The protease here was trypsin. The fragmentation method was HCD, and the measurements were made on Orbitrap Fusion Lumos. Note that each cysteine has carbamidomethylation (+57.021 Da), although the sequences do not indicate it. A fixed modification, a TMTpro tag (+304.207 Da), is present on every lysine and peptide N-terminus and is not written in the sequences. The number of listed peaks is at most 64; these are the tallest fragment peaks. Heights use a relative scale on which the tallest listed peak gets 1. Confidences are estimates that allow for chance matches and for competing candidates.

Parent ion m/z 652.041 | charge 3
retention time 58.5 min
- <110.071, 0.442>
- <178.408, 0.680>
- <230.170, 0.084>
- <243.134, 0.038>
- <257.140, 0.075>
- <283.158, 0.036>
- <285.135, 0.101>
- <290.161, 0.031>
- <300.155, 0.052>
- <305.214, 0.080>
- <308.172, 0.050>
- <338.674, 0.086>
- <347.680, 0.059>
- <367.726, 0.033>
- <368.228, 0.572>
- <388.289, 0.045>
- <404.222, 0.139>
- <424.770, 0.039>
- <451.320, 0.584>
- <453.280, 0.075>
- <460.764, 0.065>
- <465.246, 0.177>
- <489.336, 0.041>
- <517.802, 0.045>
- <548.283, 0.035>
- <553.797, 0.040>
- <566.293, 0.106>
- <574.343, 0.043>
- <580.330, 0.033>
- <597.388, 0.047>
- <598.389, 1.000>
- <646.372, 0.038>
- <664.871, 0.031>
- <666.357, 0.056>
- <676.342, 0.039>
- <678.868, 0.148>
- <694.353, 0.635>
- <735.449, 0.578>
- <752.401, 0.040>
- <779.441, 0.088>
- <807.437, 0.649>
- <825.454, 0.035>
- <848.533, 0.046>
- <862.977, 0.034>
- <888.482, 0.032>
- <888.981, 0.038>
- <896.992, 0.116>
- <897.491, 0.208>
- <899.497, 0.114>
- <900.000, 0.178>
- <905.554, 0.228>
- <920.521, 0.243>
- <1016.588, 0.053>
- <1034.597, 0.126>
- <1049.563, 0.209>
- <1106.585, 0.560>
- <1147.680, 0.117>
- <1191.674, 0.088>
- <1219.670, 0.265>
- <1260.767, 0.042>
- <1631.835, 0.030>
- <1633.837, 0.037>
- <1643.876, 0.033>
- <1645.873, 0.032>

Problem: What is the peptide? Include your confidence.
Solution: CTQILEGIHFK
Confidence: 0.99

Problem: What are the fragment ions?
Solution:
H immonium	110.071
LE internal	243.134
HF-CO internal	257.140
HF internal	285.135
LEG internal	300.155
tag ion	305.214
GIH internal	308.172
y3^2	368.228
y4^2	424.770
y1	451.320
y5^2	453.280
b1	465.246
y6^2	517.802
b2-H2O	548.283
b2	566.293
y7^2	574.343
y2	598.389
prec-NH3^3	646.372
a3	666.357
b3-H2O	676.342
b9^2	678.868
b3	694.353
y3	735.449
b10^2	752.401
a4	779.441
b4	807.437
y4	848.533
y5	905.554
b5	920.521
y6-H2O	1016.588
y6	1034.597
b6	1049.563
b7	1106.585
y7	1147.680
a8	1191.674
b8	1219.670
y8	1260.767

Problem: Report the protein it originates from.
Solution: Zinc finger and BTB domain-containing protein 37 (ZBTB37, Q5TC79), residues 118 to 128.